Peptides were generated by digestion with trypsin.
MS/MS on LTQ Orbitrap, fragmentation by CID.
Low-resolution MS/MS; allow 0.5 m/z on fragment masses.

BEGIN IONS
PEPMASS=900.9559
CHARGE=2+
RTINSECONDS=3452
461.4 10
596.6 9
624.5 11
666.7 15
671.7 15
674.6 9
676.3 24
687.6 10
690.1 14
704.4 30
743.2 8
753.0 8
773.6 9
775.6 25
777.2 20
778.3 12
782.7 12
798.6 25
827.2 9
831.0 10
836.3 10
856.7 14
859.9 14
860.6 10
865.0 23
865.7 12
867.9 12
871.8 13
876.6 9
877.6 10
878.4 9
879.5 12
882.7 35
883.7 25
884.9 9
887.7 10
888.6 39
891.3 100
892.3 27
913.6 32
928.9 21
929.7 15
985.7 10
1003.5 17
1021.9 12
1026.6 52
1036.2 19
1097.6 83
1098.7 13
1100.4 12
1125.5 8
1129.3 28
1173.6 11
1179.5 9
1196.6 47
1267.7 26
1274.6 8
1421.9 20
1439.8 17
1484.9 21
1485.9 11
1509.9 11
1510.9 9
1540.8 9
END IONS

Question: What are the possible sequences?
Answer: YQELAVALDSSYVTNK - very strong, 99%

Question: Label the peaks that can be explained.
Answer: 461.4 y4; 624.5 y5 +Y; 798.6 y7 +SS; 913.6 y8 +D; 1026.6 y9 +L; 1097.6 y10 +A; 1196.6 y11 +V; 1267.7 y12 +A; 1509.9 y14 +EL; 704.4 b6; 775.6 b7 +A; 888.6 b8 +L; 1003.5 b9 +D; 1439.8 b13; 1540.8 b14 +T; 1421.9 b13-H2O; 860.6 a8; 1098.7 y10 13C; 1510.9 y14 13C

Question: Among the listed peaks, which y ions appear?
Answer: y4, y5, y7, y8, y9, y10, y11, y12 and y14.

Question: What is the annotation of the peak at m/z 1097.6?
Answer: Ion: y10. m/z: 1097.6. Corresponds to the last 10 residues (ALDSSYVTNK), charge 1+.